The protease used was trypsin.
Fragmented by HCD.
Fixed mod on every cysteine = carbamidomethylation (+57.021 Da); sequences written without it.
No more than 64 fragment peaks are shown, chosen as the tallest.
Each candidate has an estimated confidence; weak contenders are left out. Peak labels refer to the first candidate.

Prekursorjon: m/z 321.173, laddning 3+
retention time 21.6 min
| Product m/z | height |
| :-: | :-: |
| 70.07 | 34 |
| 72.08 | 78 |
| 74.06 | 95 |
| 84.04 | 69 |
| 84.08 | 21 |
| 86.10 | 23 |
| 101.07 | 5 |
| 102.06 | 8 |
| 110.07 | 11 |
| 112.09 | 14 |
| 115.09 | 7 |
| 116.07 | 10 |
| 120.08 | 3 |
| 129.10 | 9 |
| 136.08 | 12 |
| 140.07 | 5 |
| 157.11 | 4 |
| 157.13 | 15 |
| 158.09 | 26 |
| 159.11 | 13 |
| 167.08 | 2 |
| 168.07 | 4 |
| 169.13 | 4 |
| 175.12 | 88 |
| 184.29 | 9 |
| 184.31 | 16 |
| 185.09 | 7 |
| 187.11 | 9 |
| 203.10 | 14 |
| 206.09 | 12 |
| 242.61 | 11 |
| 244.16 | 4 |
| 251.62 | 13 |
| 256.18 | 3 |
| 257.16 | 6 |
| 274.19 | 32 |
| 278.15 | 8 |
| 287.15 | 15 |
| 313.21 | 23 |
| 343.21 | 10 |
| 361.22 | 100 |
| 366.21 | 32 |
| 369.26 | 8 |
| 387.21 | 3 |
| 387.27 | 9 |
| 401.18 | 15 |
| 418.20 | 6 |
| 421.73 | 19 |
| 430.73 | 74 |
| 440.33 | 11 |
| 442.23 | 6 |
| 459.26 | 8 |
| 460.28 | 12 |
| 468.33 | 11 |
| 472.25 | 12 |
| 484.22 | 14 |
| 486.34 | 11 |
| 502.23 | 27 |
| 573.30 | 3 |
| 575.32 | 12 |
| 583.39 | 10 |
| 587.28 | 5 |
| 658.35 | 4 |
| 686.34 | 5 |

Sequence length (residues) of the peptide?
It has 8 residues.

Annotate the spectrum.
361.22 -> y3; 74.06 -> a1; 175.12 -> y1; 72.08 -> imm V; 430.73 -> y7 2+; 84.04 -> imm E-H2O; 274.19 -> y2; 366.21 -> y6 2+; 502.23 -> b4; 158.09 -> y1-NH3; 421.73 -> y7-H2O 2+; 401.18 -> internal ERD; 203.10 -> a2; 484.22 -> b4-H2O; 112.09 -> imm R-NH3; 159.11 -> internal VS-CO; 251.62 -> b4 2+; 575.32 -> y5; 460.28 -> y4; 242.61 -> b4-H2O 2+; 343.21 -> y3-H2O; 187.11 -> internal VS; 102.06 -> imm E; 257.16 -> y2-NH3; 157.11 -> y1-H2O; 256.18 -> y2-H2O

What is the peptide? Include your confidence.
TERDVSVR (secure)

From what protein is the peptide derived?
AP-2 complex subunit alpha-1 (AP2A1, O95782), residues 379 to 386; it is shared, with other genes numbering 1.